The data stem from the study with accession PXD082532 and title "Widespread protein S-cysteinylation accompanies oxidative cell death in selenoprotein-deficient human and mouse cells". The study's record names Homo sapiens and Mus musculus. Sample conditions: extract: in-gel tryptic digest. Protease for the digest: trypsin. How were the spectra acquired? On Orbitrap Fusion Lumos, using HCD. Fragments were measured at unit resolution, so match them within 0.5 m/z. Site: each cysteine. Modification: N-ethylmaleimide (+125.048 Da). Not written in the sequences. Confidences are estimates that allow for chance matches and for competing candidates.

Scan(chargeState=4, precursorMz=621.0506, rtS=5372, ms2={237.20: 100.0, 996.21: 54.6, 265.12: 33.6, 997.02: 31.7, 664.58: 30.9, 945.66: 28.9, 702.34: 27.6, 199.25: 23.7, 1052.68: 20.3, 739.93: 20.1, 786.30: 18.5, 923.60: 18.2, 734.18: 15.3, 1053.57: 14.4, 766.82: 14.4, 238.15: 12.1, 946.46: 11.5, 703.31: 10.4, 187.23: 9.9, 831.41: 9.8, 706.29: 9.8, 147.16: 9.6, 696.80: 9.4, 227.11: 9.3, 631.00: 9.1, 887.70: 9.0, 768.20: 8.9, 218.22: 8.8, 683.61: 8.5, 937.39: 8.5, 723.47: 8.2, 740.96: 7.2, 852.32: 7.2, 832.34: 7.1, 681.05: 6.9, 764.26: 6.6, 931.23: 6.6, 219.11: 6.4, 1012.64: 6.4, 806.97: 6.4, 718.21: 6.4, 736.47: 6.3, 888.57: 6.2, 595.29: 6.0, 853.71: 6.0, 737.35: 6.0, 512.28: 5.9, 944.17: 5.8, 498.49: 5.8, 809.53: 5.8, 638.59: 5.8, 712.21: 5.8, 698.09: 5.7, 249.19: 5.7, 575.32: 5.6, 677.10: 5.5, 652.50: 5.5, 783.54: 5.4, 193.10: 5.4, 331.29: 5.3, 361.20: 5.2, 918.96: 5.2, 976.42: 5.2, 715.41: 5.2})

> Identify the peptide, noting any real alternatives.
* TYILTCEHDVLRDDGIMYAK	0.99

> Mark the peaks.
147.16: y1+; 218.22: y2+; 512.28: y4+; 766.82: y13++; 831.41: y14++; 945.66: y15++; 631.00: y15+++; 996.21: y16++; 664.58: y16+++; 1052.68: y17++; 702.34: y17+++; 739.93: y18+++; 265.12: b2+; 237.20: a2+

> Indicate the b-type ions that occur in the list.
b2.

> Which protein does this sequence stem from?
Neutral cholesterol ester hydrolase 1 (NCEH1, Q6PIU2, Homo sapiens), residues 340 to 359 (shared; other genes: 1).

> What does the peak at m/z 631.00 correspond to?
That peak, m/z 631.00, is y15+++: the last 15 residues (CEHDVLRDDGIMYAK), charge 3+.

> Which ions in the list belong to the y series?
y1, y2, y4, y13, y14, y15, y16, y17 and y18.